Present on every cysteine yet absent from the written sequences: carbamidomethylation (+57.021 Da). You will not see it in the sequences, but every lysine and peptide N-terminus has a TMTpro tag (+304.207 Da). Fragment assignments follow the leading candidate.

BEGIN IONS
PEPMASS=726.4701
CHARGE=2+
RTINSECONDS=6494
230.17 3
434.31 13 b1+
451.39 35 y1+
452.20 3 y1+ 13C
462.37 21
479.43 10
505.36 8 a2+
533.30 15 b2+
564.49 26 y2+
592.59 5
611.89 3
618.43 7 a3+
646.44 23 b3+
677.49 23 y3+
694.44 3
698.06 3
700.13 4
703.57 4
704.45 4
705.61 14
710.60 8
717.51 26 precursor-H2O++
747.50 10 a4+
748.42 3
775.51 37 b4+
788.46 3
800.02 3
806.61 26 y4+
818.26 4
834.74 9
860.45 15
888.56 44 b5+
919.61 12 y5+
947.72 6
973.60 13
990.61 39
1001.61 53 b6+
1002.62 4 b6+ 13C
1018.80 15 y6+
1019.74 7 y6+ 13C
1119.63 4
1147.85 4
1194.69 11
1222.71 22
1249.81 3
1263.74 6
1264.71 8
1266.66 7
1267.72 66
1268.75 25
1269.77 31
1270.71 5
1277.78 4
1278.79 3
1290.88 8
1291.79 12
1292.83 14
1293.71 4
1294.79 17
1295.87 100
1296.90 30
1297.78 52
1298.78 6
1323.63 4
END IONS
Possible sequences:
1) EVLEILK (secure, 99%)
Molecular formula: C55[13C]14H120N10[15N]4O18
Calculated monoisotopic mass: 1450.9256 Da
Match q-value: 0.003
Specificity: one end was not made by the enzyme

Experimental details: Sampled organism(s): Mus musculus. Sample details: material: retina; mixed conditions: nine mouse strains at 4, 12 and 18 months, both sexes, plus pooled carrier channel. Digestion was done with trypsin. These are CID spectra acquired on Orbitrap Eclipse. Fragment tolerance: 0.5 m/z.